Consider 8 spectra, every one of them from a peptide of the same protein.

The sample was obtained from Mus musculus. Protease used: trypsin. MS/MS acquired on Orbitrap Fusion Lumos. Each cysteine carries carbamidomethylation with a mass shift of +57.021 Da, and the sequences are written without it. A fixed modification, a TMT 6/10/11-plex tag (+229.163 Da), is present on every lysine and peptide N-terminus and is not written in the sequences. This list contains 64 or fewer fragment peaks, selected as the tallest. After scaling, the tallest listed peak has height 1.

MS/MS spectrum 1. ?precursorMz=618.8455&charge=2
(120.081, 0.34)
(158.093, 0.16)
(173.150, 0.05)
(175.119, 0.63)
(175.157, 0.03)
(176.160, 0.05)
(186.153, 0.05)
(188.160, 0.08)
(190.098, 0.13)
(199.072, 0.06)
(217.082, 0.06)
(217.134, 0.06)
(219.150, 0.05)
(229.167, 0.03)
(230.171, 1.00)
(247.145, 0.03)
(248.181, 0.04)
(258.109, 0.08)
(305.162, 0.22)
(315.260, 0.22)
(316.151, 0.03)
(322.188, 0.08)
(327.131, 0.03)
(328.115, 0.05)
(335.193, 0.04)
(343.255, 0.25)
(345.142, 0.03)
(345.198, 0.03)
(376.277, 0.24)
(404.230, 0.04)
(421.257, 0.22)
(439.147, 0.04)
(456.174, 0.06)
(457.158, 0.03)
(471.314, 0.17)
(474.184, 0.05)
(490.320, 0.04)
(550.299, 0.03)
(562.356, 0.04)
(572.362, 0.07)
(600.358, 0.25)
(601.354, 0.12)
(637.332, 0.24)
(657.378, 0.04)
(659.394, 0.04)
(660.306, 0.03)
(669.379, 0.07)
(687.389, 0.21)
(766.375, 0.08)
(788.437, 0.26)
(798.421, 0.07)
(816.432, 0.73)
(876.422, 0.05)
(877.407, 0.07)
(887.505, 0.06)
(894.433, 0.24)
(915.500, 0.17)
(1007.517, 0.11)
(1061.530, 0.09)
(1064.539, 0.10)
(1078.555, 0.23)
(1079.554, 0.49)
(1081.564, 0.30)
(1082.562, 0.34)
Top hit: IQESEVFR (prob. 99%)
Marked peaks: y1 = 175.12, y2 = 322.19, y3 = 421.26, y4 = 550.30, y5 = 637.33, y6 = 766.38, y7 = 894.43, b1 = 343.26, b2 = 471.31, b3 = 600.36, b4 = 687.39, b5 = 816.43, b6 = 915.50, y1-NH3 = 158.09, y2-NH3 = 305.16, y3-NH3 = 404.23, y7-H2O = 876.42, y7-NH3 = 877.41, b4-H2O = 669.38, b5-H2O = 798.42, a1 = 315.26, a3 = 572.36, a4 = 659.39, a5 = 788.44, a6 = 887.51, internal ES-H2O = 199.07, internal ES = 217.08, internal VF-CO = 219.15, internal VF = 247.15, internal QE = 258.11, internal SEV = 316.15, internal QES-H2O = 327.13, internal QES = 345.14, internal QESE = 474.18, imm. F = 120.08, whole tag = 230.17

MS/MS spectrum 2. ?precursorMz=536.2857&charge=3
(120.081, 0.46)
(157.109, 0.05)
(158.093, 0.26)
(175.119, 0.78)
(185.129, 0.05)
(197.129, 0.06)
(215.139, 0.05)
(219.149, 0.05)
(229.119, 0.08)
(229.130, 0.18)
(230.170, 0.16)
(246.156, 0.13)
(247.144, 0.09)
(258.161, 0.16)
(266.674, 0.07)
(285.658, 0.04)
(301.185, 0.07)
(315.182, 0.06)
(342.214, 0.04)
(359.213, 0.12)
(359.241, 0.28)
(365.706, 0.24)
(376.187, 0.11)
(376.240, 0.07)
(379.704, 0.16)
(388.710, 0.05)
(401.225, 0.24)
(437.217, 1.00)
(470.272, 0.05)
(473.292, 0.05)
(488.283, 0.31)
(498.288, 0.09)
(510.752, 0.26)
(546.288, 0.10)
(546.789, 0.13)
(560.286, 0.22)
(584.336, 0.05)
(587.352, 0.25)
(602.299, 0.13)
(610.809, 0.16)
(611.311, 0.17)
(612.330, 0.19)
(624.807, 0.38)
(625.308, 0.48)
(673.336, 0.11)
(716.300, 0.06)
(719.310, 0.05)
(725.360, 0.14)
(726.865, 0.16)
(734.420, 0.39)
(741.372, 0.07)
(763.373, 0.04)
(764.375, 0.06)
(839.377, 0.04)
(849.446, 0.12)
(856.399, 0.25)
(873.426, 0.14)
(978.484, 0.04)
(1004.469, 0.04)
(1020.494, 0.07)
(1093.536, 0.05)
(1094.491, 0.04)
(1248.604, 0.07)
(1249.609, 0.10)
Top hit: ERNEDFVEIAR (prob. 99%)
Marked peaks: y1 = 175.12, y2 = 246.16, y3 = 359.24, y4 = 488.28, y5 = 587.35, y6 = 734.42, y7 = 849.45, y8 = 978.48, b1 = 359.21, b2^2 = 258.16, b3^2 = 315.18, b4^2 = 379.70, b5 = 873.43, b5^2 = 437.22, b6 = 1020.49, b6^2 = 510.75, b7^2 = 560.29, b8 = 1248.60, b8^2 = 624.81, y1-H2O = 157.11, y1-NH3 = 158.09, y2-NH3 = 229.13, y3-NH3 = 342.21, y4-H2O = 470.27, b2-NH3 = 498.29, b3-NH3 = 612.33, b4-NH3 = 741.37, b5-NH3 = 856.40, internal IA = 185.13, internal FV-CO = 219.15, internal VE = 229.12, internal FV = 247.14, internal FVE = 376.19, imm. F = 120.08, whole tag = 230.17, b8^2 M+1 = 625.31, b8 M+1 = 1249.61

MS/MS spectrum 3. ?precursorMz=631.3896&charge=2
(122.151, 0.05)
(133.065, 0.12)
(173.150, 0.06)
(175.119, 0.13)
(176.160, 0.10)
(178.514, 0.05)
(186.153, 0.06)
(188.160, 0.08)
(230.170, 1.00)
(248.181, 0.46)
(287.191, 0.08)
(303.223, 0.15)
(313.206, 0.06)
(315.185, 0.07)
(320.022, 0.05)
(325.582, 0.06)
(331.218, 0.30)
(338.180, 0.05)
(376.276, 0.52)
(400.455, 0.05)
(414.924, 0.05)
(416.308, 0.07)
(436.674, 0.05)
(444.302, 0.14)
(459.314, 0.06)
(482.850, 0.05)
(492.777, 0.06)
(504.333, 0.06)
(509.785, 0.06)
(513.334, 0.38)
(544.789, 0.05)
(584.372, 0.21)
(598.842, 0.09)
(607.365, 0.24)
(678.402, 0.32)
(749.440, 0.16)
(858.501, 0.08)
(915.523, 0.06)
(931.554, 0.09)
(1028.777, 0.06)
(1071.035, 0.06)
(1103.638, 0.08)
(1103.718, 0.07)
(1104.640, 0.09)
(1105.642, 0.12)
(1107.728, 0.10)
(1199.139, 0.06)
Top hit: TIYAAHK (prob. 99%)
Marked peaks: y1 = 376.28, y2 = 513.33, y3 = 584.37, y6 = 931.55, b1 = 331.22, b2 = 444.30, b3 = 607.37, b4 = 678.40, b5 = 749.44, a1 = 303.22, a2 = 416.31, whole tag = 230.17

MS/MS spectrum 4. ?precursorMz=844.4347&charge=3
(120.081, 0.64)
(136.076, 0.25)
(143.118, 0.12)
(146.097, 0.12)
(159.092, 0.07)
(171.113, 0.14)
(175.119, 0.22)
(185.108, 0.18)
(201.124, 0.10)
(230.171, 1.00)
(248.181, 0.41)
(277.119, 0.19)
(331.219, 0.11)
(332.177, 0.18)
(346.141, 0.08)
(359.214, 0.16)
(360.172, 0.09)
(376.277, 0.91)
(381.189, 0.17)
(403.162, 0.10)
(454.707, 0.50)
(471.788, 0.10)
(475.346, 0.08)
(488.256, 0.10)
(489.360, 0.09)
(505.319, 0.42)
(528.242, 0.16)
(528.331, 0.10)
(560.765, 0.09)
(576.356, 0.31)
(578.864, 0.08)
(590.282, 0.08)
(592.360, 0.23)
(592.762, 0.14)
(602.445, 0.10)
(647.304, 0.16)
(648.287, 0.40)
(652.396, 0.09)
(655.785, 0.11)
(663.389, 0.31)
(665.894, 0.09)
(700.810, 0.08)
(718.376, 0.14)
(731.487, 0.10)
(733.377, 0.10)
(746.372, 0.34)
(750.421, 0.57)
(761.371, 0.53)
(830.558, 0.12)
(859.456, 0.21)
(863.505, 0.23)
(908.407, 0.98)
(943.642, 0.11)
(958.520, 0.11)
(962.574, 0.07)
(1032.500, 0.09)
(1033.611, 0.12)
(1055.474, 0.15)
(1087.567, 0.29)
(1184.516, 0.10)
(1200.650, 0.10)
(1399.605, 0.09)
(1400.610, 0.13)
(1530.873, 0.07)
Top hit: EECLM[Oxidation]FESGAVAVLSSAEK (prob. 99%)
Marked peaks: y1 = 376.28, y2 = 505.32, y3 = 576.36, y4 = 663.39, y5 = 750.42, y6 = 863.51, y7 = 962.57, y8 = 1033.61, b1 = 359.21, b2 = 488.26, b3 = 648.29, b4 = 761.37, b5 = 908.41, b6 = 1055.47, b7 = 1184.52, b10 = 1399.61, a1 = 331.22, a4 = 733.38, internal AV-CO = 143.12, internal AV = 171.11, internal LS = 201.12, internal FE = 277.12, imm. F = 120.08, whole tag = 230.17, b10 M+1 = 1400.61

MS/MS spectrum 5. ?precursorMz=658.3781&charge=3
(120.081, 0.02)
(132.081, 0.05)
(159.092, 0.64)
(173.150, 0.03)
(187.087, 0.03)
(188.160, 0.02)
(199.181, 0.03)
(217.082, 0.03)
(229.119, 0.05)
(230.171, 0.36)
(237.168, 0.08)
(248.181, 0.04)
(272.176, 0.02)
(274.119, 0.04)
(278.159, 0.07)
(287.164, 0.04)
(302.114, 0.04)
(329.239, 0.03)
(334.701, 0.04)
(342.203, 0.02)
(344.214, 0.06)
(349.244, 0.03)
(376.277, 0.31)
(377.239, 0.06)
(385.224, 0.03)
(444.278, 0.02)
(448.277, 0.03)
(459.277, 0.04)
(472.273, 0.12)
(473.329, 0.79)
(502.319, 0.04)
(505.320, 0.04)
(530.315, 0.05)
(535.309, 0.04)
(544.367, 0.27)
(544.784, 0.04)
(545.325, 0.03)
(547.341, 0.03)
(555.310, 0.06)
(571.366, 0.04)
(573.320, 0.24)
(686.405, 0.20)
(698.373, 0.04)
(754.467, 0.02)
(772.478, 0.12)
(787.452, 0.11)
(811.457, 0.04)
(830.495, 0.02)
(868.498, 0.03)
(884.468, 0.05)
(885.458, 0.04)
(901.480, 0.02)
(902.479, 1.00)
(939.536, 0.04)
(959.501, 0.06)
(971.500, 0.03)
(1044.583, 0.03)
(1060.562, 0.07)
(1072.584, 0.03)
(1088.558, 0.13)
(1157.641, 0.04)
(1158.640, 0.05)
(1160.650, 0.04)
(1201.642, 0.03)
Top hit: NQTLTDWLLDAPK (prob. 99%)
Marked peaks: y1 = 376.28, y2 = 473.33, y2^2 = 237.17, y3 = 544.37, y5 = 772.48, b1 = 344.21, b2 = 472.27, b3 = 573.32, b4 = 686.41, b5 = 787.45, b6 = 902.48, b7 = 1088.56, b8 = 1201.64, y5-H2O = 754.47, b3-H2O = 555.31, b6-H2O = 884.47, b6-NH3 = 885.46, a2 = 444.28, a3 = 545.33, a7 = 1060.56, internal TD = 217.08, internal LD = 229.12, internal DW-CO = 274.12, internal DW = 302.11, internal LLD = 342.20, imm. W = 159.09, whole tag = 230.17
Likely co-fragmented peptide: FASYIEK, 2+, precursor 658.39. Ions: b2 = 448.28, y2 = 505.32, b3 = 535.31, b4 = 698.37, b5 = 811.46, y5 = 868.50, y6 = 939.54

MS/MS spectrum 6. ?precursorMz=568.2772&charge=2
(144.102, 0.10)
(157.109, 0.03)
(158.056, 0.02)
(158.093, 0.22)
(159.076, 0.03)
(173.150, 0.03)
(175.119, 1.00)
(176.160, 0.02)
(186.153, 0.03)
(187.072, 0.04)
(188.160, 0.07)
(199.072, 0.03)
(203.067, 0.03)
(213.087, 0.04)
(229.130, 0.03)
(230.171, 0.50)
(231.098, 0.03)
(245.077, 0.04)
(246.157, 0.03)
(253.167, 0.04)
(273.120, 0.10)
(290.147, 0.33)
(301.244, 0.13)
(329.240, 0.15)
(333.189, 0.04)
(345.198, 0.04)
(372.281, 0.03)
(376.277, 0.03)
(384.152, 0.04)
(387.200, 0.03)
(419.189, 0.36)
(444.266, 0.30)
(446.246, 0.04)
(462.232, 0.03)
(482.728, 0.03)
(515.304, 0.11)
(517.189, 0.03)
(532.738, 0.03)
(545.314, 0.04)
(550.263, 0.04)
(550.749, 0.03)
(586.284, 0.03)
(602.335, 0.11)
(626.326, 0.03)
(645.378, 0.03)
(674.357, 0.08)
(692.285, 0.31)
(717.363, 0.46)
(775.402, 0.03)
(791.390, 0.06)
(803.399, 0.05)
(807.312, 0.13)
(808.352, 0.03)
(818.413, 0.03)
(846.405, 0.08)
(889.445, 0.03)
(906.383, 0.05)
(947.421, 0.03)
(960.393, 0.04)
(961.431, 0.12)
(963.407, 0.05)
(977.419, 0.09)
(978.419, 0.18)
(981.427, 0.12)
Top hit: VDASDEDR (prob. 99%)
Marked peaks: y1 = 175.12, y2 = 290.15, y3 = 419.19, y6 = 692.29, y7 = 807.31, b1 = 329.24, b2 = 444.27, b3 = 515.30, b4 = 602.34, b5 = 717.36, b6 = 846.41, b7 = 961.43, y1-H2O = 157.11, y1-NH3 = 158.09, y2-NH3 = 273.12, y4-NH3 = 517.19, a1 = 301.24, a6 = 818.41, internal AS = 159.08, internal DA = 187.07, internal SD = 203.07, internal DE = 245.08, whole tag = 230.17

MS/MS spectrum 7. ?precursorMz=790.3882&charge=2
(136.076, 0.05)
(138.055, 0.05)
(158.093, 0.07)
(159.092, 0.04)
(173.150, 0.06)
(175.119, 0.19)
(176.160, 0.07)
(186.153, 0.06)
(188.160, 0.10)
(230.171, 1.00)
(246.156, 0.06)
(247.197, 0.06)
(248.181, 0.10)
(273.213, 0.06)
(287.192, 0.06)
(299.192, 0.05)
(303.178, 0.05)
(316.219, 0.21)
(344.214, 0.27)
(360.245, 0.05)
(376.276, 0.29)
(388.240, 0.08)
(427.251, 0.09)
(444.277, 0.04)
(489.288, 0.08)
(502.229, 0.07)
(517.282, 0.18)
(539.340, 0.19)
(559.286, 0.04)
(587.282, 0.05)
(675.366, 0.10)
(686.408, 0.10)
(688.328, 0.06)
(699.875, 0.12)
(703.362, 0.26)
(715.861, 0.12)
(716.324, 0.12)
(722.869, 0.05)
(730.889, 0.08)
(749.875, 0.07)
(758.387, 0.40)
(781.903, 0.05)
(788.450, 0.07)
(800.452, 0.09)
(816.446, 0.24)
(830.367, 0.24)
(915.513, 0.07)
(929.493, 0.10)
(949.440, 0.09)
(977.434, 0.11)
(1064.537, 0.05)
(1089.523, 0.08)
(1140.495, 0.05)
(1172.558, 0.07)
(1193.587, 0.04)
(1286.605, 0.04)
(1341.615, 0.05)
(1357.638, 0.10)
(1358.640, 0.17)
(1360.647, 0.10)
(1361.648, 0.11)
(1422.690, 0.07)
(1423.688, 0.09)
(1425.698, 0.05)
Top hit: NM[Oxidation]CENFYK (prob. 99%)
Marked peaks: y1 = 376.28, y2 = 539.34, y3 = 686.41, y4 = 800.45, y5 = 929.49, y6 = 1089.52, b1 = 344.21, y7-CH4SO = 1172.56, b2-CH4SO = 427.25, b3-CH4SO = 587.28, b4-CH4SO = 716.32, b5-CH4SO = 830.37, b6-CH4SO = 977.43, b7-CH4SO = 1140.50, a1 = 316.22, parent-CH4SO^2 = 758.39, imm. Y = 136.08, whole tag = 230.17

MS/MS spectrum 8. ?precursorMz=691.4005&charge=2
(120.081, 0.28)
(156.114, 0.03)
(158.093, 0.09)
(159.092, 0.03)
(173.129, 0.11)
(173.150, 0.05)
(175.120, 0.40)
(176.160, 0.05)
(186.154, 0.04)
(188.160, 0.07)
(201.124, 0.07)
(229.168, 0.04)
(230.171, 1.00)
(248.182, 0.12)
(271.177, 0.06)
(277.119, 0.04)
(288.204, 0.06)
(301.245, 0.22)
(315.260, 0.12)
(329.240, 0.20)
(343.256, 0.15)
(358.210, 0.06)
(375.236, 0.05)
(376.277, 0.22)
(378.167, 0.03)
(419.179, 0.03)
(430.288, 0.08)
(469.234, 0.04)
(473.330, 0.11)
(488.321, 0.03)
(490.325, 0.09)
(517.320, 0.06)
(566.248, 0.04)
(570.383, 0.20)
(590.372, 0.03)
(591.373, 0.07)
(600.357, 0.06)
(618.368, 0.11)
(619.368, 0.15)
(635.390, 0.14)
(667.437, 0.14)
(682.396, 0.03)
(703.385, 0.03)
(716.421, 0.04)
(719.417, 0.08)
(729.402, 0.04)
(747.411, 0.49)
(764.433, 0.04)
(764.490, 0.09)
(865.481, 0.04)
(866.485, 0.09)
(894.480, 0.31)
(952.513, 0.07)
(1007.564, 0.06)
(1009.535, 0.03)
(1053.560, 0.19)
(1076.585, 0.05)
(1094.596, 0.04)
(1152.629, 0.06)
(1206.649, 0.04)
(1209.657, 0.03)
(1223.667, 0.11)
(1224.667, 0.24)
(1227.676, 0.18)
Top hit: VTSTEFISLR (prob. 99%)
Marked peaks: y1 = 175.12, y2 = 288.20, y3 = 375.24, y4 = 488.32, y5 = 635.39, y6 = 764.43, y7 = 865.48, y8 = 952.51, y9 = 1053.56, b1 = 329.24, b2 = 430.29, b3 = 517.32, b4 = 618.37, b5 = 747.41, b6 = 894.48, b7 = 1007.56, b8 = 1094.60, y1-NH3 = 158.09, y2-NH3 = 271.18, y3-NH3 = 358.21, b4-H2O = 600.36, b5-H2O = 729.40, b8-H2O = 1076.59, a1 = 301.25, a4 = 590.37, a5 = 719.42, a6 = 866.49, parent-H2O^2 = 682.40, internal IS-CO = 173.13, internal IS = 201.12, internal EF = 277.12, internal TEF = 378.17, internal TSTE = 419.18, imm. F = 120.08, whole tag = 230.17

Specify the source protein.
Synaptojanin-1 (Synj1, Q8CHC4).